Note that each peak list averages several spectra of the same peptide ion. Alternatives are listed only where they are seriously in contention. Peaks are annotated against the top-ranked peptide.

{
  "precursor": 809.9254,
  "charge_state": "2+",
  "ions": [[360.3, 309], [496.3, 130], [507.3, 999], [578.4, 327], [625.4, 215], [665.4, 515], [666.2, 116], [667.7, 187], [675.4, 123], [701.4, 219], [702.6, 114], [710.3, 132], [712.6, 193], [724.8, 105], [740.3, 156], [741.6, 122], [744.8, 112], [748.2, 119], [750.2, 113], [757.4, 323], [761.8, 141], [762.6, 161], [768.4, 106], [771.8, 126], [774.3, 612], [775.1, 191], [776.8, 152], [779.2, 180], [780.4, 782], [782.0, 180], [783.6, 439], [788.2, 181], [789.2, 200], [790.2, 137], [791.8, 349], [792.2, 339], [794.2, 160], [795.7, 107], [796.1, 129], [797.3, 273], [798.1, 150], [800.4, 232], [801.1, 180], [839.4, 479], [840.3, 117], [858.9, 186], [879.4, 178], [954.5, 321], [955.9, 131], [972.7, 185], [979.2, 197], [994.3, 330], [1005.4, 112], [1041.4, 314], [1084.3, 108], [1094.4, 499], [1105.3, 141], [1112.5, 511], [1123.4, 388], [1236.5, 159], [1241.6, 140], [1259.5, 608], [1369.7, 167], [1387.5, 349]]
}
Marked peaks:
360.3 → y3 +QGR
507.3 → y4 +F
578.4 → y5 +A
665.4 → y6 +S
780.4 → y7 +D
879.4 → y8 +V
994.3 → y9 +D
1123.4 → y10 +E
1236.5 → y11 +L
675.4 → y12(2+) +L
724.8 → y13(2+) +V
774.3 → y14(2+) +V
496.3 → b5
625.4 → b6 +E
740.3 → b7 +D
839.4 → b8 +V
954.5 → b9 +D
1041.4 → b10 +S
1112.5 → b11 +A
1259.5 → b12 +F
1387.5 → b13 +Q
1241.6 → b12-H2O
1369.7 → b13-H2O
801.1 → prec-H2O(2+)
840.3 → b8 13C
Assignment: AVVLLEDVDSAFQGR - 0.99
PTMs: none | Chemical formula: C71H115N19O24 | Monoisotopic mass: 1617.8362 Da | Bond coverage: 13 of 14 | Residues the ladder does not order: G14-R15

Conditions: The sample was prepared from Schizosaccharomyces pombe. How were the ions fragmented? By CID. The fragment scans are low resolution (about ±0.5 m/z).